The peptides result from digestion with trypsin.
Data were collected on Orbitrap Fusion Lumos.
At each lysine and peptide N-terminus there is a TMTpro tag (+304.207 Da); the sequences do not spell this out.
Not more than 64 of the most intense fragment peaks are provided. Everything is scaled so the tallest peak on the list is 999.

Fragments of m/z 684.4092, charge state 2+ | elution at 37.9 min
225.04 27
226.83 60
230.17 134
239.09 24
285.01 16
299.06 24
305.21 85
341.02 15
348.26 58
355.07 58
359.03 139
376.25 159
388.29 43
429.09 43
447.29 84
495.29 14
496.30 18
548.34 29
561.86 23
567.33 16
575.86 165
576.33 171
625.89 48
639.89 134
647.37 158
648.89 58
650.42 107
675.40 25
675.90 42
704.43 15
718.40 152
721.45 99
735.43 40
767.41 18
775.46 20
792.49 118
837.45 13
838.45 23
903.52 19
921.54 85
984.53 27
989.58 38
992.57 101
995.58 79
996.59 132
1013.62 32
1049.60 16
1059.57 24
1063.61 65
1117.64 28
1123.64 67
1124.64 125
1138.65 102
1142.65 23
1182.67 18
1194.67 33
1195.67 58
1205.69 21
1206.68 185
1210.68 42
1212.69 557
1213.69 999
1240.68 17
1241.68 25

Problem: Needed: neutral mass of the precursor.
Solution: By the relation M = (m/z − 1.00728) × 2, M is 1366.804 Da.

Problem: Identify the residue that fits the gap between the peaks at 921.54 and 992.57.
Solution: The spacing of 71.03 matches alanine (A), whose residue mass is 71.04.

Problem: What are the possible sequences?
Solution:
#1 AAEAAKQA	very high, 99%

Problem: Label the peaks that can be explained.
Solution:
| m/z | ion |
|---|---|
| 305.21 | intact tag |
| 348.26 | a1 |
| 376.25 | b1 |
| 447.29 | b2 |
| 548.34 | a3 |
| 575.86 | b6++ |
| 576.33 | b3 |
| 639.89 | b7++ |
| 647.37 | b4 |
| 650.42 | y3 |
| 675.40 | precursor-H2O++ |
| 675.90 | precursor-NH3++ |
| 704.43 | y4-NH3 |
| 718.40 | b5 |
| 721.45 | y4 |
| 775.46 | y5-NH3 |
| 792.49 | y5 |
| 903.52 | y6-H2O |
| 921.54 | y6 |
| 992.57 | y7 |

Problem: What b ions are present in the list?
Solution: b1, b2, b3, b4, b5, b6 and b7.

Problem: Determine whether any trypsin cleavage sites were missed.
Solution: missed=1; after K6.

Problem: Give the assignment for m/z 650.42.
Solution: The identity of the m/z 650.42 peak is y3: the last 3 residues (KQA), charge 1+.

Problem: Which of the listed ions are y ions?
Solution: y3, y4, y5, y6 and y7.